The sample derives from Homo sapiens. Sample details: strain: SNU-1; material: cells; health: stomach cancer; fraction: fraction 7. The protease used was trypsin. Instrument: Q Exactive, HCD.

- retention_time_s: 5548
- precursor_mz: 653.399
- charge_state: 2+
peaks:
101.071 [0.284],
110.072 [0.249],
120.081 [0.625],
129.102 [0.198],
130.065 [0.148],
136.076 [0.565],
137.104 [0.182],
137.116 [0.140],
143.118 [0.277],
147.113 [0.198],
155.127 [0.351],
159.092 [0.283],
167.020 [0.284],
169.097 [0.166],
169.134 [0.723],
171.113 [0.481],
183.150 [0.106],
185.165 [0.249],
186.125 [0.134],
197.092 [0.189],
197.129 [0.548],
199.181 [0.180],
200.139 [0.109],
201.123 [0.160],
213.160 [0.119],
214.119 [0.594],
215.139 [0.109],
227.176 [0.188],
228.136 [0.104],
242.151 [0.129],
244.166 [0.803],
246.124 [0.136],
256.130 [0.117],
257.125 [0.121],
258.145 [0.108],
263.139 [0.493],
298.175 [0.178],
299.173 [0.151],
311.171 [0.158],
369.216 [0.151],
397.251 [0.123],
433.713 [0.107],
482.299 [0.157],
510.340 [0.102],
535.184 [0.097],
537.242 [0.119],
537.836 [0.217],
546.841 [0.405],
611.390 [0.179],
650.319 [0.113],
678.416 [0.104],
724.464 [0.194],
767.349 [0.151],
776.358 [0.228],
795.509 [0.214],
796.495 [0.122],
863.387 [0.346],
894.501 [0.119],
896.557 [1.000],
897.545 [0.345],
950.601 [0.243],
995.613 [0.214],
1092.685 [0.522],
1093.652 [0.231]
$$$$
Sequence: VNPVTALTLLEK[Label:13C(6)15N(2)], 99%
Elemental formula: C53[13C]6H104N12[15N]2O18; Calculated mass: 1304.7795 Da; Intensity explained: 32%; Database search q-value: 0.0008; Taxon: Homo sapiens; Neutral mass: 1304.783 Da
Peak labels: y1-H2O (137.12) | y1 (155.13) | a2 (186.13) | b2-NH3 (197.09) | b2 (214.12) | int PVT (298.18) | b3 (311.17) | int PVTA (369.22) | y3 (397.25) | int PVTAL (482.30) | y4 (510.34) | y10-H2O^2 (537.84) | y10^2 (546.84) | y5 (611.39) | y6 (724.46) | y7 (795.51) | y8 (896.56) | y9 (995.61) | y10 (1092.69)